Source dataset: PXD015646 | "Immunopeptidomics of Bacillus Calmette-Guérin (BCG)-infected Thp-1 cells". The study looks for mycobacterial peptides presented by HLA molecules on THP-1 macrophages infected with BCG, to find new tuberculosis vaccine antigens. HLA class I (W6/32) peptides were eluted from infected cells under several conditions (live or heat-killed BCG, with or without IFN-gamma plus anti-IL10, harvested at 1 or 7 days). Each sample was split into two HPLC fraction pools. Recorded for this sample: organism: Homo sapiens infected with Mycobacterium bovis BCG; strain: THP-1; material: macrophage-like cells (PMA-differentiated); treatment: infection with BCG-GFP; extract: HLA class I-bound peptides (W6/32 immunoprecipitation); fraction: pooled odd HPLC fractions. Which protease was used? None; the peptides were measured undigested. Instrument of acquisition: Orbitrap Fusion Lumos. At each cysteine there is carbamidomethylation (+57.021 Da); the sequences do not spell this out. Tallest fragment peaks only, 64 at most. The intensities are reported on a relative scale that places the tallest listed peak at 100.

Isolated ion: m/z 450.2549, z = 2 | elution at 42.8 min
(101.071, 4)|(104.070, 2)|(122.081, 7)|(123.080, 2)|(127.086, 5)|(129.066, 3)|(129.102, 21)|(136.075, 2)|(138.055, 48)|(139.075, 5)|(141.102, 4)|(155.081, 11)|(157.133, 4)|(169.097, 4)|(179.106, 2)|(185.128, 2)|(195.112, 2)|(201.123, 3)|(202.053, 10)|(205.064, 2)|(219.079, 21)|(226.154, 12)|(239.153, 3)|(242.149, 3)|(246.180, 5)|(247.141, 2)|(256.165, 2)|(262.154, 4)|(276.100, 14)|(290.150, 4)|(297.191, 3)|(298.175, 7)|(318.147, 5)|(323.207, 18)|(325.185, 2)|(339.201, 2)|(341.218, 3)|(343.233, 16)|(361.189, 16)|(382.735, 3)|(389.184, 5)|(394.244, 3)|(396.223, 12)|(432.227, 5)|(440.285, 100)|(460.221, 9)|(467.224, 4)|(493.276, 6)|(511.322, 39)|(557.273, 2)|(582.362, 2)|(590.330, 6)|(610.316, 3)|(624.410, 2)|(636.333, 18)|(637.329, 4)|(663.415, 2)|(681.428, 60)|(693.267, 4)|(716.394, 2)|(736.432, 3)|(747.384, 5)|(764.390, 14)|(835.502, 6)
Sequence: AM(ox)GIAPPKV - 99%
PTMs: oxidation on M2
Backbone bonds with an ion: 6 of 8
Source protein: U4/U6 small nuclear ribonucleoprotein Prp3 (PRPF3, O43395)
Neutral mass: 898.495 Da
Assignments:
(101.071, 4) "?"|(104.070, 2) "?"|(122.081, 7) "?"|(123.080, 2) "?"|(127.086, 5) "?"|(129.066, 3) "?"|(129.102, 21) "?"|(136.075, 2) "?"|(138.055, 48) "?"|(139.075, 5) "?"|(141.102, 4) "internal AP-28"|(155.081, 11) "b2-64"|(157.133, 4) "internal IA-28"|(169.097, 4) "internal AP"|(179.106, 2) "?"|(185.128, 2) "internal IA"|(195.112, 2) "internal PP"|(201.123, 3) "?"|(202.053, 10) "?"|(205.064, 2) "internal M(ox)G"|(219.079, 21) "b2"|(226.154, 12) "internal PK"|(239.153, 3) "?"|(242.149, 3) "internal GIA"|(246.180, 5) "y2"|(247.141, 2) "?"|(256.165, 2) "y5(2+)"|(262.154, 4) "?"|(276.100, 14) "b3"|(290.150, 4) "?"|(297.191, 3) "?"|(298.175, 7) "?"|(318.147, 5) "internal M(ox)GI"|(323.207, 18) "internal PPK"|(325.185, 2) "b4-64"|(339.201, 2) "internal GIAP"|(341.218, 3) "y7(2+)"|(343.233, 16) "y3"|(361.189, 16) "a4"|(382.735, 3) "?"|(389.184, 5) "b4"|(394.244, 3) "internal APPK"|(396.223, 12) "b5-64"|(432.227, 5) "a5"|(440.285, 100) "y4"|(460.221, 9) "b5"|(467.224, 4) "?"|(493.276, 6) "b6-64"|(511.322, 39) "y5"|(557.273, 2) "b6"|(582.362, 2) "?"|(590.330, 6) "b7-64"|(610.316, 3) "?"|(624.410, 2) "y6"|(636.333, 18) "?"|(637.329, 4) "?"|(663.415, 2) "?"|(681.428, 60) "y7"|(693.267, 4) "?"|(716.394, 2) "?"|(736.432, 3) "?"|(747.384, 5) "?"|(764.390, 14) "?"|(835.502, 6) "?"